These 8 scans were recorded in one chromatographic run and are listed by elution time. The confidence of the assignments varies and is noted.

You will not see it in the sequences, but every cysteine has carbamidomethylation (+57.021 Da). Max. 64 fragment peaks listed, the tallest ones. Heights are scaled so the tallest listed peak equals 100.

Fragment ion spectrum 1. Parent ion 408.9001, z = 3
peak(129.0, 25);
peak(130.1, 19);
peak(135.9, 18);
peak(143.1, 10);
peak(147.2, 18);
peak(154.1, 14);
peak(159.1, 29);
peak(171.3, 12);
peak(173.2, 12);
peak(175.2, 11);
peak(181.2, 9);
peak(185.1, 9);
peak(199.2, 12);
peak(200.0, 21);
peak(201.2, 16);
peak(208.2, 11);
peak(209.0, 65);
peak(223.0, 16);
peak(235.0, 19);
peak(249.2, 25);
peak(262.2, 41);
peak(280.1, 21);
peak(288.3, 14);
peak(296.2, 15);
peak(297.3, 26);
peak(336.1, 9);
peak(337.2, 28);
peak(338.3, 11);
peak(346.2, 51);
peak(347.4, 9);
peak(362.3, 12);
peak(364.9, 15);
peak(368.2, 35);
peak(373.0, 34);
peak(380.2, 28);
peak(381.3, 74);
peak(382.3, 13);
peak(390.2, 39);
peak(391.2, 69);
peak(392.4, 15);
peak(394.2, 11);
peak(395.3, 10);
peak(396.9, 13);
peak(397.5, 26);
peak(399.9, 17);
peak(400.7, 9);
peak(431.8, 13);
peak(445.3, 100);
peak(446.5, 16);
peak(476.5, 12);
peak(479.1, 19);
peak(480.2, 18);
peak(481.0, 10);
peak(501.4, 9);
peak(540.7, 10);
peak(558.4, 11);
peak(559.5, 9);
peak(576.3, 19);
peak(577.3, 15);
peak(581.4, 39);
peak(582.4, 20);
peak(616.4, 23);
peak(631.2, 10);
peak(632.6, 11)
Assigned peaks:
  445.3 y(4)
  391.2 b(6)++
  346.2 y(3)
  159.1 imm. W
  147.2 y(1)
  446.5 y(4) isotope
Call: QHINTWVAKK (0.95)
Monoisotopic mass: 1223.6775 Da
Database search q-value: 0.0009
Order not shown by the fragments: Q1-W6, A8-K9

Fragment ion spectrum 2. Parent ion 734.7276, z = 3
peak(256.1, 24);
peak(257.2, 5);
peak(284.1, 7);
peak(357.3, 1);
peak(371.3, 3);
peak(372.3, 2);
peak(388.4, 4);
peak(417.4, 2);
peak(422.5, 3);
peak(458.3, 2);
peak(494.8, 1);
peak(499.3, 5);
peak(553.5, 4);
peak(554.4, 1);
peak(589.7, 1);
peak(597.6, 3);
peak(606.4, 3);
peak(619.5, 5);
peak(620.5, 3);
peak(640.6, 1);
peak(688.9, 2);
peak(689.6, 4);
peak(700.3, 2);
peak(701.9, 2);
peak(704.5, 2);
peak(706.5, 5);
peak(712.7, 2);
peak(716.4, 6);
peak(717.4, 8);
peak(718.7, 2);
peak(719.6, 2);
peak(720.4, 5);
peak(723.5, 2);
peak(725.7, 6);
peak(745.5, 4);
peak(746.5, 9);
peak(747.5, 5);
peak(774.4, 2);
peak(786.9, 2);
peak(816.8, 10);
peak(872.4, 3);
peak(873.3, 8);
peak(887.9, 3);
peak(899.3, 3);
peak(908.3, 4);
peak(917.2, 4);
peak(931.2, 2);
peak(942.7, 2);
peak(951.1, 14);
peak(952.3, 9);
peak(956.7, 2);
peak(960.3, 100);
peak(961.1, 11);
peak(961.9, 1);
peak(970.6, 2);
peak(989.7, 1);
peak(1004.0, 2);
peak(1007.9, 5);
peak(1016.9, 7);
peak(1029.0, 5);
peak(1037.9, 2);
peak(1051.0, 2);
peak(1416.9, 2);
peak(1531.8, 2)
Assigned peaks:
  960.3 b(18)++ or y(7)
  951.1 b(18)-H2O++
  873.3 y(15)++
  284.1 y(2)
  499.3 y(4)
  872.4 b(9)
  371.3 y(3)
Call: QGGITSEQAAVISKFWKSHK (0.70)

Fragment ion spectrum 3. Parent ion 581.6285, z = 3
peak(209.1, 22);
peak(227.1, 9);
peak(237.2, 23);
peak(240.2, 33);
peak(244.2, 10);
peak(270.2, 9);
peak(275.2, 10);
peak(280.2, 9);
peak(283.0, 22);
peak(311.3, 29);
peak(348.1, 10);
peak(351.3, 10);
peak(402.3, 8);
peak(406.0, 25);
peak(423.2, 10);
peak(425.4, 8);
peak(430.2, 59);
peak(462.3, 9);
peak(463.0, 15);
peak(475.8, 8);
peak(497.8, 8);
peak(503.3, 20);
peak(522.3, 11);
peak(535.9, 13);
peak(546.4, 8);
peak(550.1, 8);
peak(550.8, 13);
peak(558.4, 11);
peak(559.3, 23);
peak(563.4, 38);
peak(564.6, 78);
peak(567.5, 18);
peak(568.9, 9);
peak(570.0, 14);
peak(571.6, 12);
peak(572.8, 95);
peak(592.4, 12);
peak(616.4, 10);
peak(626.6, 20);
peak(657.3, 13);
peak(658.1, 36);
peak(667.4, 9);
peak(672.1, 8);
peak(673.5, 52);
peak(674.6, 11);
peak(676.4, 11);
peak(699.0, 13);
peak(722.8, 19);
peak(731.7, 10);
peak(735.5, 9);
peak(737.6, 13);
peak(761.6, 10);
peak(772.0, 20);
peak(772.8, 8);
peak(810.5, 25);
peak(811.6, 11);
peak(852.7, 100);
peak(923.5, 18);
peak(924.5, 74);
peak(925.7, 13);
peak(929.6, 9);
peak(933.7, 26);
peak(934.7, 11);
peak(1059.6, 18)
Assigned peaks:
  564.6 b(10)++
  430.2 y(4)
  673.5 y(7)
  563.4 y(11)-H2O++
  406.0 y(8)++
  810.5 y(8)
  559.3 y(5)
  503.3 b(4)
  923.5 y(9)
  535.9 b(9)++
  674.6 y(7) isotope
  811.6 y(8) isotope
  616.4 y(6)
  280.2 y(5)++
  735.5 a(6)
  462.3 y(9)++
Call: RAFQPYGLHGGEPGTR (0.90)
Monoisotopic mass: 1741.8649 Da
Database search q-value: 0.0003
Protein's organism: Mus musculus
Order not shown by the fragments: R1-Q4, P5-G7, P13-R16

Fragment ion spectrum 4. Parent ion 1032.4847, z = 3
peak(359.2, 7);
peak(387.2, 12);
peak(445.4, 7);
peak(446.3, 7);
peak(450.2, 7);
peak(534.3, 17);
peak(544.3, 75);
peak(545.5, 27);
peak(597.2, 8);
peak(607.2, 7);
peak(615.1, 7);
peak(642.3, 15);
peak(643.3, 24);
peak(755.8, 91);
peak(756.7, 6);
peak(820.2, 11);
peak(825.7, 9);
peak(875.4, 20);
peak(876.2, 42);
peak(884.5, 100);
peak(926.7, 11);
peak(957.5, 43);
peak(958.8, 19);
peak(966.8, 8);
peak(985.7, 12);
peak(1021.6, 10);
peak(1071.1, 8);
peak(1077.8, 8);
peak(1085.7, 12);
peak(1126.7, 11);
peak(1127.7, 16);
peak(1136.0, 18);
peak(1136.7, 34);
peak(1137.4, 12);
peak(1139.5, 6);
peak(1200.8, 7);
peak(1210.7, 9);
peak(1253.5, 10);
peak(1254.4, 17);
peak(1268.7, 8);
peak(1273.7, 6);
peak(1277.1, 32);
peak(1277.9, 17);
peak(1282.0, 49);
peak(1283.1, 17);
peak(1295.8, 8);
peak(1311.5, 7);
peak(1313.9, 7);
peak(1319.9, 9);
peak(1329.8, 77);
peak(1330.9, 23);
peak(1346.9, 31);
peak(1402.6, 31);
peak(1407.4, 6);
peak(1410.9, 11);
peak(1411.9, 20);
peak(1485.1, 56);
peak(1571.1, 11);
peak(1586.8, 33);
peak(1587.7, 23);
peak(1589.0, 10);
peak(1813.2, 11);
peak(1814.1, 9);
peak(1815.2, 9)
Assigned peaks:
  755.8 y(15)++
  1329.8 b(12)
  544.3 y(5)
  1282.0 y(25)++
  957.5 y(10)
  1586.8 b(14)
  545.5 y(5) isotope
  1330.9 b(12) isotope
  1587.7 b(14) isotope
  1136.0 y(22)++
  534.3 b(4)
  642.3 y(6)-NH3 or y(13)++
  387.2 b(3)-H2O or y(8)++
  1085.7 y(21)++
  1410.9 y(27)++
  820.2 y(16)++
  926.7 b(17)-H2O++ or b(8)
  1253.5 y(24)++
  1311.5 b(12)-H2O
  445.4 y(4)
  1200.8 y(23)-H2O++
Call: KFEEGSFTNSSDQEPEGLRPSGGDVQAAR (0.99)
Monoisotopic mass: 3094.4228 Da
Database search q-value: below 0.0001
Protein's organism: Mus musculus
Order not shown by the fragments: K1-F2, S6-F7, N9-D12, P15-R19, P20-D24, Q26-R29

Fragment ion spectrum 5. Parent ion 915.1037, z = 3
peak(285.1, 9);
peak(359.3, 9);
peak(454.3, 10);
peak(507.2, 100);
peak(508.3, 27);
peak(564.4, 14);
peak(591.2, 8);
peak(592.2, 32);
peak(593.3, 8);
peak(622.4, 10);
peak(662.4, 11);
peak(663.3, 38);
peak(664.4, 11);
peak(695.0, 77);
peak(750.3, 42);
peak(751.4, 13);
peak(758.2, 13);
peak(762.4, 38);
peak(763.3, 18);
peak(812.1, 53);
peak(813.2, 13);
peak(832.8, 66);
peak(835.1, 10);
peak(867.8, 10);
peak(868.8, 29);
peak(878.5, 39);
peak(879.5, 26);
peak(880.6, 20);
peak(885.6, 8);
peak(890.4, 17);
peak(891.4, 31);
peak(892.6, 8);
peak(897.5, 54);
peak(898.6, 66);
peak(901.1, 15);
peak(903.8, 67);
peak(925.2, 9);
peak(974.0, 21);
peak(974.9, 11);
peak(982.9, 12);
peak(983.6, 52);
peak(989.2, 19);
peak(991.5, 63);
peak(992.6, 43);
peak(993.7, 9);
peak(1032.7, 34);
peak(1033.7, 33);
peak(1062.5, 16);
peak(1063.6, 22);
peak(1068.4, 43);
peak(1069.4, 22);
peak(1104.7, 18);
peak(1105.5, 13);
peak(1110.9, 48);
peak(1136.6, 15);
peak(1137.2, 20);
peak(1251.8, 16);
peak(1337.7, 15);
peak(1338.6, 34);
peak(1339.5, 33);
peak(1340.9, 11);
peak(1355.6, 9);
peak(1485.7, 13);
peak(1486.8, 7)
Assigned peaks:
  507.2 y(4)
  695.0 y(11)++
  832.8 y(13)++
  991.5 y(8)
  1068.4 y(18)++
  992.6 y(8) isotope
  750.3 y(6)
  878.5 y(7)
  762.4 b(7)-NH3
  663.3 b(6)-NH3
  1032.7 y(17)++
  592.2 b(5)-NH3
  891.4 b(8)-NH3
  508.3 y(4) isotope
  879.5 y(7) isotope
  1063.6 b(10)-NH3
  974.0 y(16)-H2O++
  1104.7 y(9)
  763.3 b(7)-NH3 isotope
  1251.8 y(21)++
  1062.5 b(10)-H2O
  1136.6 y(19)++
  758.2 y(19)+++
  751.4 y(6) isotope
  1105.5 y(9) isotope
  982.9 y(16)++
  664.4 b(6)-NH3 isotope
  662.4 b(6)-H2O
  622.4 y(5)
  867.8 b(15)-H2O++
  835.1 y(21)+++
  454.3 b(4)-H2O
  1355.6 b(12)
  591.2 b(5)-H2O
  892.6 b(8)-NH3 isotope
  593.3 b(5)-NH3 isotope
Call: QLTEHAVEGDCDFHILKQDGQFR (0.99)
Monoisotopic mass: 2742.2820 Da
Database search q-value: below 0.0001
Protein's organism: Mus musculus
Order not shown by the fragments: Q1-L2, T3-E4, E8-D10, C11-D12, F13-H14, G20-R23

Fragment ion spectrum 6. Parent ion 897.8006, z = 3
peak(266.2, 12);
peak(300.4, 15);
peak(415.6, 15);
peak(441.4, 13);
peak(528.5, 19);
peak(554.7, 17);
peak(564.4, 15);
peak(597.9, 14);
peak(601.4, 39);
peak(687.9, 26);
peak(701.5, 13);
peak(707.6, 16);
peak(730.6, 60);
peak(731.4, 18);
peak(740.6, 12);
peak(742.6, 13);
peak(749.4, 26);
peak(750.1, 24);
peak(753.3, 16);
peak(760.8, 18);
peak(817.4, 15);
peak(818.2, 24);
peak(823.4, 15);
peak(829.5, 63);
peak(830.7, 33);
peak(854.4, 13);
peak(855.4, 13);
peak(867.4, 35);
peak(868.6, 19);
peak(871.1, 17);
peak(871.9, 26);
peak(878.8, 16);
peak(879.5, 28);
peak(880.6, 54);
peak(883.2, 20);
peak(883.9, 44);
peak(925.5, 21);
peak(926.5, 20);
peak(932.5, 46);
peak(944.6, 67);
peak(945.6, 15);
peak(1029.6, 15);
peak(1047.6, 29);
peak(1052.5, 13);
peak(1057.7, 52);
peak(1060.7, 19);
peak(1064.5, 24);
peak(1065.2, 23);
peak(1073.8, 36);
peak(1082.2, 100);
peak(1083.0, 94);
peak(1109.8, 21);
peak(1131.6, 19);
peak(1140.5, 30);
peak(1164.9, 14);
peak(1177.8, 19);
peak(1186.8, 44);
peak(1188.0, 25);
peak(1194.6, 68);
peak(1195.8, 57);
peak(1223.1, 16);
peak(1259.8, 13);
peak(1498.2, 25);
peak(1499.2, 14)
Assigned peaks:
  1194.6 b(10)
  944.6 y(8)
  829.5 b(7)
  730.6 y(6)
  1195.8 b(10) isotope
  1057.7 y(9)
  1186.8 y(10)
  601.4 y(5)
  830.7 b(7) isotope
  1047.6 b(9)
  879.5 y(15)-H2O++
  749.4 y(13)++
  687.9 b(12)-H2O++
  1188.0 y(10) isotope
  818.2 b(14)++
  731.4 y(6) isotope
  415.6 b(7)++ or y(7)++
  823.4 y(14)++
  564.4 b(5)
  1029.6 b(9)-H2O
  945.6 y(8) isotope
  597.9 b(10)++
  701.5 b(6)
  740.6 y(13)-H2O++
Call: NLAHQHQSMFPTLEIDVEGQLKR (0.90)
Monoisotopic mass: 2690.3599 Da
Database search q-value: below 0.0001
Protein's organism: Mus musculus
Order not shown by the fragments: N1-Q5, S8-M9, P11-L13, D16-V17, G19-R23

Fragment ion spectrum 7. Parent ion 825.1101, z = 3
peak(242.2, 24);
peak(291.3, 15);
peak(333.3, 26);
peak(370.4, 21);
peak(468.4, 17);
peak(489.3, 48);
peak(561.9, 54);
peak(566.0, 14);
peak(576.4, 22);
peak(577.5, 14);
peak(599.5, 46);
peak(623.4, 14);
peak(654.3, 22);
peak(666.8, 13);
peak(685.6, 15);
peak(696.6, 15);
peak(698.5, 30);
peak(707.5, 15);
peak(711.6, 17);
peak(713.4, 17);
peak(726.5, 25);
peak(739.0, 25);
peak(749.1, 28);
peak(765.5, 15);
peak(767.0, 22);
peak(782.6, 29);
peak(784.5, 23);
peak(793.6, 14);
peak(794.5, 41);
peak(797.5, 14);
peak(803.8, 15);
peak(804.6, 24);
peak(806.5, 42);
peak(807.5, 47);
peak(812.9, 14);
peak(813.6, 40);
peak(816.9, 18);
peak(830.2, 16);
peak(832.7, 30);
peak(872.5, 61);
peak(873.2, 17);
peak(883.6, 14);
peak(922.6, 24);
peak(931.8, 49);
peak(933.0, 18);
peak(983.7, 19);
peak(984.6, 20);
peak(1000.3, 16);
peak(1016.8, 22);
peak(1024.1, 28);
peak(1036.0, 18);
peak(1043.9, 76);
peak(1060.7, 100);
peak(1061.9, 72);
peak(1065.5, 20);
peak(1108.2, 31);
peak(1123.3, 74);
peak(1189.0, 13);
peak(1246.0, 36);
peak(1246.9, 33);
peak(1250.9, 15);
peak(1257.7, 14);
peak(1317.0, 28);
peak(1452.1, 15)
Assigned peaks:
  1060.7 y(10)
  1043.9 y(21)++
  872.5 b(8) or y(18)++
  931.8 y(9)
  489.3 y(5)
  1246.0 y(12)
  1246.9 y(12) isotope
  832.7 y(8)
  698.5 b(14)-H2O++
  1317.0 y(13)
  333.3 y(3)
  739.0 y(22)+++
  784.5 b(7)-NH3
  370.4 b(3)-H2O
  713.4 b(6)-NH3
  707.5 b(14)++
  685.6 y(14)-H2O++
  623.4 y(12)++
  1189.0 y(11)
Call: QMKNEVAALTAAGKEVMIVGVGEK (0.90)
Monoisotopic mass: 2472.3080 Da
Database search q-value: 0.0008
Protein's organism: Mus musculus
Order not shown by the fragments: Q1-M2, N4-A11, M17-V19, G20-V21, G22-K24

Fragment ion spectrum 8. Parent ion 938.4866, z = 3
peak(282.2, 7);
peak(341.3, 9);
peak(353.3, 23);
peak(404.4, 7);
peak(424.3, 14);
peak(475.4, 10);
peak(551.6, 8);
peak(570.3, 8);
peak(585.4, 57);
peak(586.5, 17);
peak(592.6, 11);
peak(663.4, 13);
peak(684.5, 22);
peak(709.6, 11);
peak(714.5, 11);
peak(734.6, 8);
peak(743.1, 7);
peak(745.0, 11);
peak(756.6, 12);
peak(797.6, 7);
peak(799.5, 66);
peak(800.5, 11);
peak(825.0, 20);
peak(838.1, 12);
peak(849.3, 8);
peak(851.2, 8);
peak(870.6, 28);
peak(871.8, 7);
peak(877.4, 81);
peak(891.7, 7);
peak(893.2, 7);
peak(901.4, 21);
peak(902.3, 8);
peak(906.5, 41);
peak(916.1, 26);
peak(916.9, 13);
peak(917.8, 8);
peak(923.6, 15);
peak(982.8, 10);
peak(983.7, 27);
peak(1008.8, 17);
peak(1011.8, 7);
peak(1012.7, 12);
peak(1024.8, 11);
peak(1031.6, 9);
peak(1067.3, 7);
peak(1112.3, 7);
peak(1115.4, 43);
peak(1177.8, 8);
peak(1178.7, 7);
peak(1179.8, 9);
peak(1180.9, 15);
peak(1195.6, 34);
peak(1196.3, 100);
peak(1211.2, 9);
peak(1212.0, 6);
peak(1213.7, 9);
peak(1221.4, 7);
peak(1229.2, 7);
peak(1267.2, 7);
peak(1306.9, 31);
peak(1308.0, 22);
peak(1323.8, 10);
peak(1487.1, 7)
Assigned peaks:
  877.4 y(27)+++
  799.5 y(7)
  585.4 y(5)
  1115.4 b(24)++
  1195.6 y(24)++
  870.6 y(8)
  983.7 y(9)
  916.1 b(20)++
  353.3 b(4)
  684.5 y(6)
  586.5 y(5) isotope
  923.6 y(18)-H2O++
  424.3 b(5)
  663.4 b(8)
  800.5 y(7) isotope
  341.3 y(3)-H2O
  849.3 b(10)
  797.6 y(24)+++
  282.2 b(3)
  1067.3 y(21)-H2O++
  871.8 y(8) isotope
Call: [Acetyl]-AAPAAPAAGETGPDARLEAALADVPELAR (0.90)
Monoisotopic mass: 2812.4355 Da
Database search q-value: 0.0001
Order not shown by the fragments: A1-A2, P6-A8, G9-E10, T11-A20, P25-R29

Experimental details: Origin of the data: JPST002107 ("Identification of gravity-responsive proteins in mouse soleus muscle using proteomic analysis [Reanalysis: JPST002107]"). The material is from Mus musculus. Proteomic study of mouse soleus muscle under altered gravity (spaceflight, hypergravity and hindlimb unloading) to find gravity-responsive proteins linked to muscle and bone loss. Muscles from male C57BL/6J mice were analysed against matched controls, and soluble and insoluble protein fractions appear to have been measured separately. Conditions of this sample: strain: C57BL/6J; material: soleus muscle; treatment: spaceflight. Protein digestion was performed with trypsin. Instrument used: LTQ Orbitrap Elite. Fragment tolerance: 0.5 m/z.